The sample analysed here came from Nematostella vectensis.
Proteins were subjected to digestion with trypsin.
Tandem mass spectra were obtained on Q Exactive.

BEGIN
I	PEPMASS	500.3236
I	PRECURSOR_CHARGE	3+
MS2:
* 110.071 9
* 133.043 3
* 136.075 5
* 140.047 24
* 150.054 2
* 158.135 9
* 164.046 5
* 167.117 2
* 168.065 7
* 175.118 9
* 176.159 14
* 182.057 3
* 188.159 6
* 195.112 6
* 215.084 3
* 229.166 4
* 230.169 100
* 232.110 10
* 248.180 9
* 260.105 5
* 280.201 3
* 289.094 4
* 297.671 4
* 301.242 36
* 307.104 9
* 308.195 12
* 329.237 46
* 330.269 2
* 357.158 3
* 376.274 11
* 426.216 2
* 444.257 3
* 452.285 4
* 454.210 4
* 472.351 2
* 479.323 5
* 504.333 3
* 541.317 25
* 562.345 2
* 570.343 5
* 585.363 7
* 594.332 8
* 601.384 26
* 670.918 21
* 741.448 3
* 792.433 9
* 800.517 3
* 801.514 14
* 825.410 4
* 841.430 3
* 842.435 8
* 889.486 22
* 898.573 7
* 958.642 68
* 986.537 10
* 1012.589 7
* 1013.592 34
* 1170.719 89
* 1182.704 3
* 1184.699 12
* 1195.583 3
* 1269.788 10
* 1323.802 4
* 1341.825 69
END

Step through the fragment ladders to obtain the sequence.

Precursor: m/z 500.3236; charge: 3+; neutral mass: 1497.949 Da.

The y series is read from the C-terminus and starts from water plus a proton (19.018):
y1 376.274: +357.256 = K(+229.16)
y2 504.333: +128.059 = Q
y3 601.384: +97.051 = P
y4 958.642: +357.258 = K(+229.16)
y6 1170.719: +212.077 = a gap (could be D + P, in either order)
From the end of the y ladder to the whole peptide (MH+): 328.24 = V with the terminal +229.16

b series (read from the N-terminus; start 1.007, a proton):
b1 329.237: +328.230 = V with the terminal +229.16
b3 541.317: +212.080 = a gap (could be D + P, in either order)
b4 898.573: +357.256 = K(+229.16)
Final b -> MH+ less water: 582.37 = a gap (residues unknown)

These singly charged ions give only part of the sequence: (tmt)-V[212.080 Da]K(tmt)PQK(tmt).

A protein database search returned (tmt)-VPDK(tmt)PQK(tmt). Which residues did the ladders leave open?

212.080 = PD (calculated 212.080)
The peptide's calculated mass is 1497.949 Da.

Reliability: 95%
Fragment assignments:
- 230.169: cleaved tag
- 301.242: a1
- 329.237: b1
- 376.274: y1
- 504.333: y2
- 541.317: b3
- 562.345: b6^2
- 570.343: internal PDK(tmt)
- 601.384: y3
- 898.573: b4
- 958.642: y4
- 1170.719: y6